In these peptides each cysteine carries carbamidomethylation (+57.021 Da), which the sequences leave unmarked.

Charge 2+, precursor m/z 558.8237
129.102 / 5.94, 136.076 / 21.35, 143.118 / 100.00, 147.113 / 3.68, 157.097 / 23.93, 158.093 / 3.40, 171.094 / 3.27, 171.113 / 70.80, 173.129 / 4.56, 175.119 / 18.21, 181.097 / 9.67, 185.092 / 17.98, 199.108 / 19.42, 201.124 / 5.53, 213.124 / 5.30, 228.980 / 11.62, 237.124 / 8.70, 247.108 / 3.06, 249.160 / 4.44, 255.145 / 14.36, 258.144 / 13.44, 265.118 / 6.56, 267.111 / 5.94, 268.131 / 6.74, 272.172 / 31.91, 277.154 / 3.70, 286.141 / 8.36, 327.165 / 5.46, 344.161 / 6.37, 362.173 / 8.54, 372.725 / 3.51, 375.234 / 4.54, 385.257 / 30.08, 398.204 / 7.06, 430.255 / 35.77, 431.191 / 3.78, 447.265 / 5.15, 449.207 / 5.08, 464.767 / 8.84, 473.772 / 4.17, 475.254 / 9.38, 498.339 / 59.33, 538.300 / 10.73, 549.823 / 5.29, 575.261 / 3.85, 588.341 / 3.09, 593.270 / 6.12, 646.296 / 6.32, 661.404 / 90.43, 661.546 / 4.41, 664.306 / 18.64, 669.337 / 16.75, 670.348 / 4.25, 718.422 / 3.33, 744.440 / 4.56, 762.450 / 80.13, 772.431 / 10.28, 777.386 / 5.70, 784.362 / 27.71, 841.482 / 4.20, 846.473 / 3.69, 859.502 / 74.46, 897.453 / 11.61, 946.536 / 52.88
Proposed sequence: GISPTYIIPR, high
Molecular formula: C52H85N13O14
Calculated mass: 1115.6339 Da
Precursor error: -0.9 ppm
Share of listed intensity explained: 81%
Observed mass: 1115.633 Da
Stretches of unproven order: G1-I2
Marked peaks: 136.08 = Imm-Y; 143.12 = a2; 157.10 = internal SP-CO; 158.09 = y1-NH3; 171.11 = b2; 173.13 = internal IS-CO; 175.12 = y1; 181.10 = internal PT-H2O; 185.09 = internal SP; 199.11 = internal PT; 201.12 = internal IS; 237.12 = internal TY-CO; 247.11 = internal TY-H2O; 249.16 = internal YI-CO; 255.15 = y2-NH3; 258.14 = b3; 265.12 = internal TY; 268.13 = internal SPT-H2O; 272.17 = y2; 277.15 = internal YI; 286.14 = internal SPT; 344.16 = internal PTY-H2O; 362.17 = internal PTY; 372.73 = y6-H2O++; 385.26 = y3; 430.26 = y7++; 449.21 = internal SPTY; 464.77 = y8-H2O++; 473.77 = y8++; 475.25 = internal PTYI; 498.34 = y4; 549.82 = precursor-H2O++; 588.34 = internal PTYII; 661.40 = y5; 744.44 = y6-H2O; 762.45 = y6; 859.50 = y7; 946.54 = y8
Apparently also in the isolation window: EHPTQALIDMYTVR (3+, m/z 558.62): 267.11 = b2; 375.23 = y3; 538.30 = y4; 593.27 = b5; 664.31 = b6; 669.34 = y5; 777.39 = b7; 784.36 = y6; 897.45 = y7

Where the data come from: Recorded for this sample: organism: Metallosphaera javensis; material: whole cells; treatment: none (host monoculture). Proteins were digested with trypsin. Spectra from Orbitrap Exploris 480, fragmentation method HCD.